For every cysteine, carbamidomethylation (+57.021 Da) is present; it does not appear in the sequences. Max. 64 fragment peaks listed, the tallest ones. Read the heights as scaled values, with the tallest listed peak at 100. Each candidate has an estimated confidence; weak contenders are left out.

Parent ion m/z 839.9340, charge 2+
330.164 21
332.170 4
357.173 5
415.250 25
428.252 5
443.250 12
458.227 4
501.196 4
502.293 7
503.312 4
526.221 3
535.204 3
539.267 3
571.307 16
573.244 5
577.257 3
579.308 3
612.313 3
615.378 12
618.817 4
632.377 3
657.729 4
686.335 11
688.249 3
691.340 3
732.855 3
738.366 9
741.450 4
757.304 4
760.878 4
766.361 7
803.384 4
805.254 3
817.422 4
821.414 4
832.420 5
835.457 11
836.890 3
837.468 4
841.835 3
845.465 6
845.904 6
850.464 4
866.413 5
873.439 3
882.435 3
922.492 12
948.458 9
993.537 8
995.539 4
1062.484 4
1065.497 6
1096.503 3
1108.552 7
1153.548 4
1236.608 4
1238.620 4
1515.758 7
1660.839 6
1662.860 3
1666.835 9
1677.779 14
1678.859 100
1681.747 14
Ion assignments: 502.293 is y5, 615.378 is y6 +I, 835.457 is y8 +GY, 922.492 is y9 +S, 993.537 is y10 +A, 1108.552 is y11 +D, 1236.608 is y12 +Q, 618.817 is y12 2+, 732.855 is y14 2+ +DI, 330.164 is b3 +ITD, 443.250 is b4 +I, 571.307 is b5 +Q, 686.335 is b6 +D, 1515.758 is b15-NH3, 415.250 is a4, 1678.859 is parent, 357.173 is internal-DIQ
Match: ITDIQDASGYINALGK [99%]
Intensity explained: 54%
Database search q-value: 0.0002
Neutral mass: 1677.853 Da
Order not shown by the fragments: I1-T2, G9-Y10, N12-K16

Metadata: The sample comes from Akkermansia muciniphila ATCC BAA-835. The sample: strain: ATCC BAA-835; treatment: monoculture; medium: BHI base medium; material: cell pellet; time: 24 h. The digest was prepared with trypsin. Measured on timsTOF Pro.